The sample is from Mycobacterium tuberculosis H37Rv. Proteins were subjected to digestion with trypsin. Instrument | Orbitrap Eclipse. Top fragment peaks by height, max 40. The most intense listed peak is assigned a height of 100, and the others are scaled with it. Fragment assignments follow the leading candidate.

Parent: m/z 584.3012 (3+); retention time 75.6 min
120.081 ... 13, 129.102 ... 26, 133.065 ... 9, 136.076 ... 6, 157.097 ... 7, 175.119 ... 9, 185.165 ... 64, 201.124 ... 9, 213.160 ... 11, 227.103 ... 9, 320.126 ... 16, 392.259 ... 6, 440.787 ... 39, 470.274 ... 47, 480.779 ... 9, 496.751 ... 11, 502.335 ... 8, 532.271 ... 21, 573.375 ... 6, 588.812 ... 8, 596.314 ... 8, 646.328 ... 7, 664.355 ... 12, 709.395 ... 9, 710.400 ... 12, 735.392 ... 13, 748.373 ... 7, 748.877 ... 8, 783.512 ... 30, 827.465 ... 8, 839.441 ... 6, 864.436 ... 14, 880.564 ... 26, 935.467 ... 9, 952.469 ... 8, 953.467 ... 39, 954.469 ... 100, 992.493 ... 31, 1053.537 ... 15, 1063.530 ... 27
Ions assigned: 175.119 y1 +R; 470.274 y4 +PPT; 664.355 y6 +GH; 735.392 y7 +A; 864.436 y8 +E; 935.467 y9 +A; 992.493 y10 +G; 496.751 y10²⁺; 1063.530 y11 +A; 532.271 y11²⁺; 588.812 y12²⁺ +I; 646.328 y13²⁺ +D; 748.373 y15²⁺ +GF; 157.097 b2 +GV; 129.102 a2; 320.126 internal GFD; 120.081 imm(F); 748.877 y15²⁺ isotope
Peptide: GVVGFDIAGAEAGHPPTR
Match probability: 99%
Molecular formula: C77H119N23O24; Precursor error: +1.1 ppm; Explained intensity: 39%; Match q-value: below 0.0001; Protein: Adenosine deaminase (add, P63907); Neutral mass: 1749.882 Da; Order taken from the database: G1-V2, G4-F5, G13-H14, P15-T17